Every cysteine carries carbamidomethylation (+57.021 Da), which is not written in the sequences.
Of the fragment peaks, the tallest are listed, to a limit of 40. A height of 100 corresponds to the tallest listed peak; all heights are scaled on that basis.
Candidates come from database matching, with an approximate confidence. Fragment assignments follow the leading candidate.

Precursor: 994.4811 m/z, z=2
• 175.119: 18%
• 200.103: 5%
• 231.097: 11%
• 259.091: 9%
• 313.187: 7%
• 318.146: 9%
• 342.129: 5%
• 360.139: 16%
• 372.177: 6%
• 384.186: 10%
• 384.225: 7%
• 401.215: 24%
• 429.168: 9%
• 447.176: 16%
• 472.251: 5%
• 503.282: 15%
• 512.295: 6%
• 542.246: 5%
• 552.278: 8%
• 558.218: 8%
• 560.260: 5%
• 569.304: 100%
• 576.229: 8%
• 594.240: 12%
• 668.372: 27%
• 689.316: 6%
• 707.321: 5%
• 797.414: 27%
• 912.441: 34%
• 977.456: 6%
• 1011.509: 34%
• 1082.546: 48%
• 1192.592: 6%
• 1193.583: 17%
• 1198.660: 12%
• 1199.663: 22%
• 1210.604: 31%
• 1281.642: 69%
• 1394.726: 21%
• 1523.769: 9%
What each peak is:
y1 +R: 175.119
y3 +PE: 401.215
y4 +A: 472.251
y5 +P: 569.304
y6 +V: 668.372
y7 +E: 797.414
y8 +D: 912.441
y9 +V: 1011.509
y10 +A: 1082.546
y11 +Q: 1210.604
y12 +A: 1281.642
y13 +I: 1394.726
y14 +E: 1523.769
b5: 594.240
b6 +I: 707.321
b9 +AQA: 977.456
y3-NH3: 384.186
y5-NH3: 552.278
y11-H2O: 1192.592
y11-NH3: 1193.583
b3-H2O: 318.146
b5-H2O: 576.229
b6-H2O: 689.316
internal AQ: 200.103
internal TE: 231.097
internal EE: 259.091
internal IAQ: 313.187
internal TEE-H2O: 342.129
internal TEE: 360.139
internal EEI: 372.177
internal IAQA: 384.225
Best hit: FSTEEIAQAVDEVPAPER (99%)
Calculated mass: 1986.9535 Da
Precursor error: -2.9 ppm
Explained intensity: 86%
Protein match: Histidinol dehydrogenase (hisD, Q5LL27)
Species: Ruegeria pomeroyi
Measured neutral mass: 1986.948 Da
Stretches of unproven order: F1-E4, P16-E17

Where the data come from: Species in the dataset: Alteromonas macleodii and Ruegeria pomeroyi DSS-3. Protein extracts, tryptic digest; trap and C18 Reprosil-Gold nanoLC column, 190 min formic acid/acetonitrile gradient; Orbitrap Fusion, orbitrap MS1 at 240000 resolution, data-dependent ion-trap MS/MS, label-free. Experimental condition: strain: DSS-3; material: cells; medium: glucose + acetate. Protein digestion was performed with trypsin. Data were collected on Orbitrap Fusion.